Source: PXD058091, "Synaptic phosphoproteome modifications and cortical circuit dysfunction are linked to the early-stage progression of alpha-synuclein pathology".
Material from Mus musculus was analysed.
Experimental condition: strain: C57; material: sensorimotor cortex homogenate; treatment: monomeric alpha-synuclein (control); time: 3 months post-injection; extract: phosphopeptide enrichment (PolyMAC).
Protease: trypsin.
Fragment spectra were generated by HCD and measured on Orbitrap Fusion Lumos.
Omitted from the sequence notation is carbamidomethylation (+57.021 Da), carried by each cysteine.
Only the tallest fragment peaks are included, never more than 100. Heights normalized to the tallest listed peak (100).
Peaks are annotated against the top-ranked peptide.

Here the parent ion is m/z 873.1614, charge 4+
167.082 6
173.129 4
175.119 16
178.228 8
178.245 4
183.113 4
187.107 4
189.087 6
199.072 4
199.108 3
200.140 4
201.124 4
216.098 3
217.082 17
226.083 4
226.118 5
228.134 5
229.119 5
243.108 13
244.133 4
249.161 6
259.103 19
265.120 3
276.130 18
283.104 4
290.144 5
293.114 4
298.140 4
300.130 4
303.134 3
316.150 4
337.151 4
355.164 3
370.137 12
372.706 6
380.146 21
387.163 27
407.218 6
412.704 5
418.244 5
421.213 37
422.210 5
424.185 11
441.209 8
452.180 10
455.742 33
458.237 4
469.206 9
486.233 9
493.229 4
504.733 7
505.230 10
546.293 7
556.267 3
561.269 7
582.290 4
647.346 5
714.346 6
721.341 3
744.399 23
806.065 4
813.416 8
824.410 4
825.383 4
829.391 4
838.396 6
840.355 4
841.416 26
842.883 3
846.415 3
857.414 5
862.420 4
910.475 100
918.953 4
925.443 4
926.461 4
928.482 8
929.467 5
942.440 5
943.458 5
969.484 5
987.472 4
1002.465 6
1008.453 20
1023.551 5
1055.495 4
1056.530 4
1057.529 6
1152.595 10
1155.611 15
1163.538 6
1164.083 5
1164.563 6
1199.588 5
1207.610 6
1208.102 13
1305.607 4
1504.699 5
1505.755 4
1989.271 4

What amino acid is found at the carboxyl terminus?
Arginine (R).

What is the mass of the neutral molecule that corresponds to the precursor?
3488.616 Da, i.e. (m/z − 1.00728) × 4.

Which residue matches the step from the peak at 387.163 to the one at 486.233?
The match is valine (V): gap 99.070, residue mass 99.068.

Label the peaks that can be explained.
173.129 -> internal-IS-CO, 175.119 -> y1, 183.113 -> internal-IS-H2O, 187.107 -> internal-VS, 189.087 -> internal-SE-CO, 199.072 -> internal-SE-H2O, 199.108 -> internal-PT, 200.140 -> internal-QV-CO, 201.124 -> internal-IS, 216.098 -> internal-NT, 217.082 -> internal-SE, 228.134 -> internal-QV, 229.119 -> internal-LD, 243.108 -> internal-NQ, 259.103 -> b3, 265.120 -> internal-EY-CO, 290.144 -> y2, 293.114 -> internal-EY, 298.140 -> internal-VSE-H2O, 300.130 -> internal-GNQ, 316.150 -> internal-VSE, 370.137 -> b4-NH3, 372.706 -> y6²⁺, 380.146 -> internal-SEY, 387.163 -> b4, 407.218 -> y7-H3PO4²⁺, 418.244 -> y3, 455.742 -> y8-H3PO4²⁺, 458.237 -> a5, 469.206 -> b5-NH3, 486.233 -> b5, 493.229 -> internal-SEYI, 504.733 -> y8²⁺, 546.293 -> y4, 561.269 -> y9²⁺, 647.346 -> y5, 744.399 -> y6, 813.416 -> y7-H3PO4, 910.475 -> y8-H3PO4, 926.461 -> y16-H3PO4²⁺, 1008.453 -> y8, 1023.551 -> y9-H3PO4, 1056.530 -> y18-H3PO4²⁺, 1152.595 -> y10-H3PO4, 1164.083 -> y20-H3PO4²⁺, 1207.610 -> y21-H3PO4²⁺, 1208.102 -> y21-H3PO4²⁺ iso1

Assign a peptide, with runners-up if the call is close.
#1 SGNQVSEYISNTFLDKQNDVEIPS(+79.97)PTQKDR (confident)

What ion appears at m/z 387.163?
What appears at m/z 387.163 is b4, namely the first 4 residues (SGNQ), charge 1+.